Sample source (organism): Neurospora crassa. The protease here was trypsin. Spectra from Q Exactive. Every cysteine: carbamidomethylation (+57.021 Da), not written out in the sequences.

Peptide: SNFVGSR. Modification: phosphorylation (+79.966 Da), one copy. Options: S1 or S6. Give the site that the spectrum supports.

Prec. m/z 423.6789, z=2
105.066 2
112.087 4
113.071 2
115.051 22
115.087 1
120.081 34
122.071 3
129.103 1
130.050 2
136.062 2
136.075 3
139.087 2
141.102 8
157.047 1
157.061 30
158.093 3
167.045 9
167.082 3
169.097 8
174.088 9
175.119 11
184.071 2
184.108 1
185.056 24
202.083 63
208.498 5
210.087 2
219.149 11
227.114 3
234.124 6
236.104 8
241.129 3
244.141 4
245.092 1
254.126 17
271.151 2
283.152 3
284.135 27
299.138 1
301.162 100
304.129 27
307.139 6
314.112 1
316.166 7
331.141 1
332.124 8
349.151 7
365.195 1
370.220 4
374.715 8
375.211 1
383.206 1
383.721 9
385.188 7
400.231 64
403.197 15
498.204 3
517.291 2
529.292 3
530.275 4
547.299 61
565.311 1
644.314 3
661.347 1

b2 at 202.083, b3 at 349.151 and y4 at 498.204 can be matched with the modification on S6, but not with it on S1. It sits on S6: SNFVGS(ph)R.

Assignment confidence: near certain
Explained peaks: 301.162 y3-H3PO4, 400.231 y4-H3PO4, 202.083 b2, 547.299 y5-H3PO4, 120.081 immonium F, 185.056 b2-NH3, 175.119 y1, 174.088 a2, 332.124 b3-NH3, 349.151 b3, 112.087 immonium R-NH3, 244.141 y2-H3PO4, 158.093 y1-NH3, 498.204 y4, 184.071 b2-H2O, 661.347 y6-H3PO4, 331.141 b3-H2O